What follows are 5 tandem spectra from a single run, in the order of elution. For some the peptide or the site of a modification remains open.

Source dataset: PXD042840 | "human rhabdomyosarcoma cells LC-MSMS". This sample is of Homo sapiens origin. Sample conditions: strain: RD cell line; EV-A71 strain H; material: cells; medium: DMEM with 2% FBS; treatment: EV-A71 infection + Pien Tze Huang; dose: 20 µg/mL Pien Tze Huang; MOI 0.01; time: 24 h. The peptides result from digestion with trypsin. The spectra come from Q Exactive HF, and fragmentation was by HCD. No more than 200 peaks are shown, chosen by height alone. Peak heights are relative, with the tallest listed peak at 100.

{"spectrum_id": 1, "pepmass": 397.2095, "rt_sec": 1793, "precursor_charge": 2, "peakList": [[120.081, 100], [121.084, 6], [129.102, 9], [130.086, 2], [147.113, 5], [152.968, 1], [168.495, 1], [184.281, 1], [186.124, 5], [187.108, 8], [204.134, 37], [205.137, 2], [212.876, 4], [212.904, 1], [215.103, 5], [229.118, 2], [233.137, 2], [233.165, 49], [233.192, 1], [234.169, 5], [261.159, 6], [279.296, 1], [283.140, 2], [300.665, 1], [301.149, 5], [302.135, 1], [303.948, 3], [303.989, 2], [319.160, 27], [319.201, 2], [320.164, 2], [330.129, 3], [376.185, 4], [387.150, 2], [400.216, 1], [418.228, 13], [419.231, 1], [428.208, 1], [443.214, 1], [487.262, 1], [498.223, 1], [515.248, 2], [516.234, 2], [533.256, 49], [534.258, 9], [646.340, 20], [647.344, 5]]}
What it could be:
1. FIDTT[Dehydrated]SK | 35%
2. FIDT[Dehydrated]TSK | 35%
3. FIDTTS[Dehydrated]K | 20%
Assignments, assuming the first:
F immonium	120.081
F immonium 13C	121.084
y1-18	129.102
y1-17	130.086
y1	147.113
internal-ID	229.118
a2	233.165
a2 13C	234.169
b2	261.159
b3	376.185
internal-DTT[Dehydrated]S	387.150
y4-18	400.216
y4	418.228
y4 13C	419.231
y5-18	515.248
y5-17	516.234
y5	533.256
y5 13C	534.258
y6	646.340
y6 13C	647.344

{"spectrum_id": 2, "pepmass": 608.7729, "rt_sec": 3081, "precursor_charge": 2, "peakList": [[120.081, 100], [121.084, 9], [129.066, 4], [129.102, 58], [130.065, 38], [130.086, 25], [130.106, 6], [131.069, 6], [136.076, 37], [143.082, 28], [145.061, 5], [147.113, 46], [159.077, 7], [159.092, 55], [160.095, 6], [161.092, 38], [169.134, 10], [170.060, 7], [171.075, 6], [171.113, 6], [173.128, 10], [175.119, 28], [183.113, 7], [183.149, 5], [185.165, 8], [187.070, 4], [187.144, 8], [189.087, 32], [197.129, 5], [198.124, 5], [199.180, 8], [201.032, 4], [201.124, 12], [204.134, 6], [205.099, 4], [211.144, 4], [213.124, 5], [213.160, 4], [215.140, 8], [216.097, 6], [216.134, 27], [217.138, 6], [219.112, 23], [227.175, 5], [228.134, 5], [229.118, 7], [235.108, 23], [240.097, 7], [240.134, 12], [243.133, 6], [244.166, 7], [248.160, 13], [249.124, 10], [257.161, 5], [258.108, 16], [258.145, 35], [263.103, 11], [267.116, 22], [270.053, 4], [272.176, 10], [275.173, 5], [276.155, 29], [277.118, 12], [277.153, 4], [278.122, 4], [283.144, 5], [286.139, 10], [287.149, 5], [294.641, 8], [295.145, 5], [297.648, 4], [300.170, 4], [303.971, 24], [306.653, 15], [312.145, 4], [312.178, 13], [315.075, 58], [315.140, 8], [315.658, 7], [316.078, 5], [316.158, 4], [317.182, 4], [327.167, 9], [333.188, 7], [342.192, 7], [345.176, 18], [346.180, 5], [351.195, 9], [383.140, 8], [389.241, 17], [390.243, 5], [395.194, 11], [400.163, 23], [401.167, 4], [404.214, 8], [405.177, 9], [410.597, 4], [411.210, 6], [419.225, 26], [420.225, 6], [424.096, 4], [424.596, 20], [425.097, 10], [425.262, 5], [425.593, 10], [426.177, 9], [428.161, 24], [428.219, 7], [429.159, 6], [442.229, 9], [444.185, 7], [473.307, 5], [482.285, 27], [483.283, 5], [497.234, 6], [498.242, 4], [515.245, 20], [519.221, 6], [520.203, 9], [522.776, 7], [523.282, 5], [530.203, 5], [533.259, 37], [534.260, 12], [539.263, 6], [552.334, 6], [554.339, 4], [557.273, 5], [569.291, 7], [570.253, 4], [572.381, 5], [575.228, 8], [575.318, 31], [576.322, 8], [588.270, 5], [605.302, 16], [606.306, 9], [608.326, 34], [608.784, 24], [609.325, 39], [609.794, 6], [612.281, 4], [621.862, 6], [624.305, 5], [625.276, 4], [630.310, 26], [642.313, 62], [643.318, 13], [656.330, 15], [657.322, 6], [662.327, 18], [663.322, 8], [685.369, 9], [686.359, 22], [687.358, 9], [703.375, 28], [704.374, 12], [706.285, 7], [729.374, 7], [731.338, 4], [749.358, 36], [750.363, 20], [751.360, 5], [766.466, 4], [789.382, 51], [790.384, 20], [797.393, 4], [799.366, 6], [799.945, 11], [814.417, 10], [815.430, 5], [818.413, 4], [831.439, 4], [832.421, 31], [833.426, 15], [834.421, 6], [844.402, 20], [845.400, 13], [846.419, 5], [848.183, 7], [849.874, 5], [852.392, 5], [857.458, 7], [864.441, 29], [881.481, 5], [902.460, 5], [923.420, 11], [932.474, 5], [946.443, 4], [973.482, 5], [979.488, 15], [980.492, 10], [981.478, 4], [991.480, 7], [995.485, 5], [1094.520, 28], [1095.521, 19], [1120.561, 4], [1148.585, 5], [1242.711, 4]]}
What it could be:
1. C[Pyro-carbamidomethyl]GNLFC[Carbamidomethyl]GLHR | 70%
Assignments:
F immonium	120.081
F immonium 13C	121.084
y1	175.119
b2	201.032
y2	312.178
b3	315.075
b3 13C	316.078
y6^2	395.194
a4	400.163
a4 13C	401.167
y3	425.262
b4	428.161
y4	482.285
b5	575.228
y5	642.313
y5 13C	643.318
y6	789.382
y6 13C	790.384
y7	902.460

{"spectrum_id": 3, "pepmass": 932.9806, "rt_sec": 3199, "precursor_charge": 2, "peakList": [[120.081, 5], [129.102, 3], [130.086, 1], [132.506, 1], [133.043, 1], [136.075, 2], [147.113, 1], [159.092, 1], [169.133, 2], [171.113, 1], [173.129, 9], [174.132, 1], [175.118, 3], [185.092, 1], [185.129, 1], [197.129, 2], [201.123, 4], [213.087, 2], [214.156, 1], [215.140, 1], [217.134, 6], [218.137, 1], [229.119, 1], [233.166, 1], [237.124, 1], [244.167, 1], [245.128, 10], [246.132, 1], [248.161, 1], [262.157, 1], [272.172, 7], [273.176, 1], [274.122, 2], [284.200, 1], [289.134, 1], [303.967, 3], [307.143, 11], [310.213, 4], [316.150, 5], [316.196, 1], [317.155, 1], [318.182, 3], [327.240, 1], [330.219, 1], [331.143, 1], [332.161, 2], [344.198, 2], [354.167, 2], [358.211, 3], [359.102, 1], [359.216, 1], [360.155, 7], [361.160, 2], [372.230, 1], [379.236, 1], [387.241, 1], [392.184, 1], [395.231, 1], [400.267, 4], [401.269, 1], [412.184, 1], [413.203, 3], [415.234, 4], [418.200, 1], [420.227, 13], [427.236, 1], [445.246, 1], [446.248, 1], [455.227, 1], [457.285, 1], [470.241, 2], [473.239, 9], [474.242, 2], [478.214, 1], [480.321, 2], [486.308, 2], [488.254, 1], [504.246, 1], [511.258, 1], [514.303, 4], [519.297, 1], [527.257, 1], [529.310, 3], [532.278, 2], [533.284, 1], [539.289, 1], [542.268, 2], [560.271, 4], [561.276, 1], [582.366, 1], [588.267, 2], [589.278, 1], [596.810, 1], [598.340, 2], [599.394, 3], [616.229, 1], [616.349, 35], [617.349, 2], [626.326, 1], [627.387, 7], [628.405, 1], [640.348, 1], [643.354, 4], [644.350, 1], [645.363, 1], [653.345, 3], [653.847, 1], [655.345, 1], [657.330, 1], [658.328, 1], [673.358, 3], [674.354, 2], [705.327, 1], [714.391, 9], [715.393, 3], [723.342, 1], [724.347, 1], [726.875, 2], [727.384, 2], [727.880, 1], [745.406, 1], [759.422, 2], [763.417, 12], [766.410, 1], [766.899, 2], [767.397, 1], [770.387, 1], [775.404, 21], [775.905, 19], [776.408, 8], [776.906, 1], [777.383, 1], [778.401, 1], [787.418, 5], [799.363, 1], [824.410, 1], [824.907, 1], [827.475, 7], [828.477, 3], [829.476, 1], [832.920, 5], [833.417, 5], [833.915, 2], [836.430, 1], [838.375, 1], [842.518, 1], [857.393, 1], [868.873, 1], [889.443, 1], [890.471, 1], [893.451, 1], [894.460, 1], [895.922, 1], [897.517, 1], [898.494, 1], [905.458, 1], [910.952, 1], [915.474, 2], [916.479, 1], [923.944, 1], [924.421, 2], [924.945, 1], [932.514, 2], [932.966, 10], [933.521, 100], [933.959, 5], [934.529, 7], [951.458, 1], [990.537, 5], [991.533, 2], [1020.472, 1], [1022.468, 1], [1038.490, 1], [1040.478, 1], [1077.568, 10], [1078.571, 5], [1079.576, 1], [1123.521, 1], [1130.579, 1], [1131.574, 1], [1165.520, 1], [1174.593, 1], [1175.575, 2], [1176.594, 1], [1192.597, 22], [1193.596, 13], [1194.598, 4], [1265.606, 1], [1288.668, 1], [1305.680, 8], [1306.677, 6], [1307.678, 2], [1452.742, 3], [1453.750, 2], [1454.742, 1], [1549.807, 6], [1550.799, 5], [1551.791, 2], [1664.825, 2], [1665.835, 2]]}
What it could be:
1. LVMESICIMKGMKPER | 75%
Assignments:
y1	175.118
b3	344.198
a4	445.246
a4 13C	446.248
b4-18	455.227
b4	473.239
b4 13C	474.242
y4	529.310
a5	532.278
a5 13C	533.284
b5-18	542.268
b5	560.271
b5 13C	561.276
y10^2	596.810
a6	645.363
y11^2	653.345
y11^2 13C	653.847
b6-18	655.345
b6	673.358
b8	889.443
b9	1020.472
b10-18	1130.579
b10-18 13C	1131.574
y10-18	1174.593
y10-17	1175.575
y10	1192.597
y10 13C	1193.596
y10 13C2	1194.598
y11-17	1288.668
y11	1305.680
y11 13C	1306.677
y11 13C2	1307.678

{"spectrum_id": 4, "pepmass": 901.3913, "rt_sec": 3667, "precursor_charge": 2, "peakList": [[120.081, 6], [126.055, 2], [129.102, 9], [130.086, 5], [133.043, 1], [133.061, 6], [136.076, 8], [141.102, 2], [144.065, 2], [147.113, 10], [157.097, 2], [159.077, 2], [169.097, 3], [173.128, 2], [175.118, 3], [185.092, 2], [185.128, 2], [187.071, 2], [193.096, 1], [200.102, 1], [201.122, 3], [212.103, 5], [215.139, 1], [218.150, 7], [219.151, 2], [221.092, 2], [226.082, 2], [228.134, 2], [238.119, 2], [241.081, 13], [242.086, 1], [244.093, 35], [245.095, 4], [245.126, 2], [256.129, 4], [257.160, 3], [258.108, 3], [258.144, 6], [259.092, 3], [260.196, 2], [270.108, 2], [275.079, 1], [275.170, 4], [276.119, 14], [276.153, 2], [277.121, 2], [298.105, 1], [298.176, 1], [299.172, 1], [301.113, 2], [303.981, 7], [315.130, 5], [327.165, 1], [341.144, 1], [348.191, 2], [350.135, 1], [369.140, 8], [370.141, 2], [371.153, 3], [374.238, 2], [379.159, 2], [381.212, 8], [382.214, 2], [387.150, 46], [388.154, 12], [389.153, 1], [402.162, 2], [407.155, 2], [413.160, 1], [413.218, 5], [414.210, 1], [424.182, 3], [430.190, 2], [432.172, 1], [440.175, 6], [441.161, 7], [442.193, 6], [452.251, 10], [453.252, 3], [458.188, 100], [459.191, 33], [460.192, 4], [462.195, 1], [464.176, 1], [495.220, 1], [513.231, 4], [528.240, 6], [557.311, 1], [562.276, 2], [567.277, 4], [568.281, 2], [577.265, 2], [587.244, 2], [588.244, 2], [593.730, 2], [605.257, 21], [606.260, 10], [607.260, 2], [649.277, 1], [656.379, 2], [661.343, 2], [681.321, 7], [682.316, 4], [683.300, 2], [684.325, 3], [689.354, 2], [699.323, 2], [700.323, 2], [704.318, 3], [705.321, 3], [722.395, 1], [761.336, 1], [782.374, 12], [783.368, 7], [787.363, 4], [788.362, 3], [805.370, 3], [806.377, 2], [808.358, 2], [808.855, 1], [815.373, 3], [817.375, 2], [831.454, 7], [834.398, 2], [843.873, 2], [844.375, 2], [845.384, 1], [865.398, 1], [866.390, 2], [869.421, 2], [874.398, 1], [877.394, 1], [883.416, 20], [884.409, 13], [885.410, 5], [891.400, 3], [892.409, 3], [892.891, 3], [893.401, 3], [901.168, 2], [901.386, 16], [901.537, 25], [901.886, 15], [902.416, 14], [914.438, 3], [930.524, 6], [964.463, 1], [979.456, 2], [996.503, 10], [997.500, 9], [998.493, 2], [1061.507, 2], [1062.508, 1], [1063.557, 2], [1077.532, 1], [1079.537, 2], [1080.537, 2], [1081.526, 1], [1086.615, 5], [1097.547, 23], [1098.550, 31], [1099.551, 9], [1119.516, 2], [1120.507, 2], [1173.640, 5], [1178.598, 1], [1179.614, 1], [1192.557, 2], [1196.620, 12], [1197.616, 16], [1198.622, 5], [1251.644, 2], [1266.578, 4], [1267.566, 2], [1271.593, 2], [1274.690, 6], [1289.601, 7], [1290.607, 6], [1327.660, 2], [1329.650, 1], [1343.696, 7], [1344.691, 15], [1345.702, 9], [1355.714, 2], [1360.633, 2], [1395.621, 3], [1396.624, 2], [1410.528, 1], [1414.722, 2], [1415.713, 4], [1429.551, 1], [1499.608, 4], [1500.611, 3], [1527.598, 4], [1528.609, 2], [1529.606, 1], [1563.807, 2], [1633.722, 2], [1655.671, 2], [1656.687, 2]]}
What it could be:
1. DAGYEFDIC[Carbamidomethyl]FTSVQK + a sodium ion in place of a proton (+21.982 Da) (site open) | 40%
Assignments:
F immonium	120.081
y1-18	129.102
y1-17	130.086
C(cam) immonium	133.043
Y immonium	136.076
y1	147.113
a2	159.077
b2	187.071
b3-18	226.082
b3	244.093
b3 13C	245.095
y2-18	257.160
y2-17	258.144
y2	275.170
y3	374.238
a4	379.159
b4	407.155
y13^2	808.358
y13^2 13C	808.855
y14^2	843.873
y14^2 13C	844.375
y7	869.421
p^2	901.386
p^2 13C	901.886
y9	1119.516
y10	1266.578
y11	1395.621
y11 13C	1396.624
b12-18	1410.528
a13	1499.608
a13 13C	1500.611
b13	1527.598
b13 13C	1528.609
b13 13C2	1529.606
b14	1655.671
b14 13C	1656.687

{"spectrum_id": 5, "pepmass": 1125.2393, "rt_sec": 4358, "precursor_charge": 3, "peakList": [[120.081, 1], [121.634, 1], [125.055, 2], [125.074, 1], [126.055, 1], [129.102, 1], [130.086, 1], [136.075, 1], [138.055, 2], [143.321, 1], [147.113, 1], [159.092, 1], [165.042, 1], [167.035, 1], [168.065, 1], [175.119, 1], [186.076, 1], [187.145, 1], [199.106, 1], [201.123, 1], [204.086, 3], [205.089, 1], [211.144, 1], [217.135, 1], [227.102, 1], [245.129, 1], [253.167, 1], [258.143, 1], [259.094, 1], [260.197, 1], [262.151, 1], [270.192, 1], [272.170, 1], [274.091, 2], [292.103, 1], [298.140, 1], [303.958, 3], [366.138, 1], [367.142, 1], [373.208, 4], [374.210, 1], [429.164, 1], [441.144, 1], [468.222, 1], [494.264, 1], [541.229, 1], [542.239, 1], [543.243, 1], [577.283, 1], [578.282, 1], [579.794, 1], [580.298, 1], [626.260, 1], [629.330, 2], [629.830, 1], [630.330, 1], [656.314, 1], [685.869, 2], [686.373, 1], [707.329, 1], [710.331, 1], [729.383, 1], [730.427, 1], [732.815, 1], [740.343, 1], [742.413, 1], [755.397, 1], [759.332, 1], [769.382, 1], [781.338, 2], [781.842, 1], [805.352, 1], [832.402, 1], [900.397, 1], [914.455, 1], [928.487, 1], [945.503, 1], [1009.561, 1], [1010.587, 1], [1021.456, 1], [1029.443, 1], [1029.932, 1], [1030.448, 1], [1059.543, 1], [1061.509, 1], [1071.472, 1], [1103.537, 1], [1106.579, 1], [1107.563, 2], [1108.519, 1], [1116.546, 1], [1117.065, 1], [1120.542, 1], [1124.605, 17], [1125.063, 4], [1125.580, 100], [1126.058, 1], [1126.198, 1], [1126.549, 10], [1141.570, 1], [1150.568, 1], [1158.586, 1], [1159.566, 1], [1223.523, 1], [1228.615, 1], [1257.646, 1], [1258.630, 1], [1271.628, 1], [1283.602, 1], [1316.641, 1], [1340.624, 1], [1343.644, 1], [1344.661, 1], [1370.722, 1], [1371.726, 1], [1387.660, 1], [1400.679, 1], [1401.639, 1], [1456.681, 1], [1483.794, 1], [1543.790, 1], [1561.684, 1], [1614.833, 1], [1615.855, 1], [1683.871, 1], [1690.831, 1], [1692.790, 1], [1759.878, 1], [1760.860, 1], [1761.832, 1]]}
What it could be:
1. FGPC[Carbamidomethyl]ATLWASLDPVSVDTARLEHLFESRAK | 20%
2. TPLHVSIM[Oxidation]AGNEYVFSQLLQ[Ammonia-loss]C[Carbamidomethyl]KQLDLELK | 10%
3. TPLHVSIM[Oxidation]AGNEYVFSQLLQC[Carbamidomethyl]KQ[Ammonia-loss]LDLELK | 10%
Assignments, assuming the first:
F immonium	120.081
y1-18	129.102
y1-17	130.086
y1	147.113
W immonium	159.092
y2-17	201.123
y8^2	494.264
b21-18^2	1120.542
y24^2	1370.722